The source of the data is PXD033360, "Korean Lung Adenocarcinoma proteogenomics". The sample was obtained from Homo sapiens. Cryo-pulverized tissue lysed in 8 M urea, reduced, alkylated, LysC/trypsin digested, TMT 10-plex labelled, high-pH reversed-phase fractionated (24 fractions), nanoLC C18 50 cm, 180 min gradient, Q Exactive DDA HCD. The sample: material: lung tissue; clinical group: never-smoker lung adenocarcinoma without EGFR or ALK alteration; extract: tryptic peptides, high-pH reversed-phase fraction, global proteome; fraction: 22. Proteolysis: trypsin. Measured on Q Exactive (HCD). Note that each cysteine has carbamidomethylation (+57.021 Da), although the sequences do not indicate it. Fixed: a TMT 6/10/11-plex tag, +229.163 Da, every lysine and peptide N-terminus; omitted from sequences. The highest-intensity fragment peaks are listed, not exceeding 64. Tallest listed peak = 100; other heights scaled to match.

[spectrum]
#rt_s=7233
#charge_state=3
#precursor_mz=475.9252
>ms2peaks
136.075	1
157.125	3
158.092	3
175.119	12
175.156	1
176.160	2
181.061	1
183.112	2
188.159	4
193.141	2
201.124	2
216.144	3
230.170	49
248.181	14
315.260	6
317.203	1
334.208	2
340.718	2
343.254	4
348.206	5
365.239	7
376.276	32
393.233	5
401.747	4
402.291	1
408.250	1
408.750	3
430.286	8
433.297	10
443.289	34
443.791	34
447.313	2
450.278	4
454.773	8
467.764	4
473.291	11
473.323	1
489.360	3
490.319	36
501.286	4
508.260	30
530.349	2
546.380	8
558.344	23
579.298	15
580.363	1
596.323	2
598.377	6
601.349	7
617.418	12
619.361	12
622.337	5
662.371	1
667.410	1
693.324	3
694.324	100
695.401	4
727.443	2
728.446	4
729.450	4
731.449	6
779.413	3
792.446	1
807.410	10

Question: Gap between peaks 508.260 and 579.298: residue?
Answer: A gap of 71.038 fits alanine (A), residue mass 71.037.

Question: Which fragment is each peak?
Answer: 136.075 imm(Y) | 230.170 tag ion | 365.239 a1 | 376.276 y1 | 393.233 b1 | 473.291 y2-NH3 | 490.319 y2 | 508.260 b2 | 579.298 b3 | 601.349 y3-H2O | 619.361 y3 | 694.324 b4 | 779.413 a5 | 807.410 b5

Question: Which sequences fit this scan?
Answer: YDADLENK (prob. 0.99)

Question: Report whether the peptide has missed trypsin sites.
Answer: Zero missed sites.

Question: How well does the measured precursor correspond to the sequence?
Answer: Theoretical m/z 475.9257; mass error -1.1 ppm.

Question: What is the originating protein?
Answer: Transgelin-3 (TAGLN3, Q9UI15), residues 22 to 29.

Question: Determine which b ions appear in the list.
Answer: b1, b2, b3, b4 and b5.